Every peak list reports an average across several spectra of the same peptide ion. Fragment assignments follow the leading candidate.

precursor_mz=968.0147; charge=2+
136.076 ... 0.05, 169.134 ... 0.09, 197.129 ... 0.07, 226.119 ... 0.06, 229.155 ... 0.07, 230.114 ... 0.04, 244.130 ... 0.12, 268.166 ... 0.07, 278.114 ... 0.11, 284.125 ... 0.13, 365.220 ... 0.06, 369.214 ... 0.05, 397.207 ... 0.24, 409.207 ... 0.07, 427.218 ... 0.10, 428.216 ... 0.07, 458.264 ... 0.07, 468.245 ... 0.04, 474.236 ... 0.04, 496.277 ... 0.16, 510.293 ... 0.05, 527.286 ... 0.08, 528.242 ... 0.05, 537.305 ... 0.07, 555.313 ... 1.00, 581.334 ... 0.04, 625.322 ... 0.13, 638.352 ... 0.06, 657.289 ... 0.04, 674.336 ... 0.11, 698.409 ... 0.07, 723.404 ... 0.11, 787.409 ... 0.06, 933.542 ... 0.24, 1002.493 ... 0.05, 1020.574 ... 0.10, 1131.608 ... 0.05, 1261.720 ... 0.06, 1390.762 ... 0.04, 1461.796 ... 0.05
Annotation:
- 136.076: imm(Y)
- 169.134: internal-PV-CO
- 197.129: internal-PV
- 244.130: y2-H2O
- 268.166: internal-PVA
- 278.114: b2
- 397.207: internal-PVAE
- 409.207: internal-PPVD
- 458.264: y4
- 474.236: b4
- 510.293: internal-PVAEL
- 528.242: b5-NH3
- 537.305: y5-H2O
- 555.313: y5
- 638.352: internal-PVAELQ
- 657.289: b6-NH3
- 933.542: y9
- 1002.493: b9
- 1020.574: y10
- 1131.608: y11-NH3
- 1261.720: y12
- 1390.762: y13
- 1461.796: y14
Match: YNPVAELQSPPAIPPVDK
ID confidence: very high
Next best: none close
PTMs: none; Chemical formula: C89H139N21O27; Theoretical neutral mass: 1934.0149 Da; Matched intensity: 67%

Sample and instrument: Source organism: Escherichia coli. Fragmentation mode: HCD.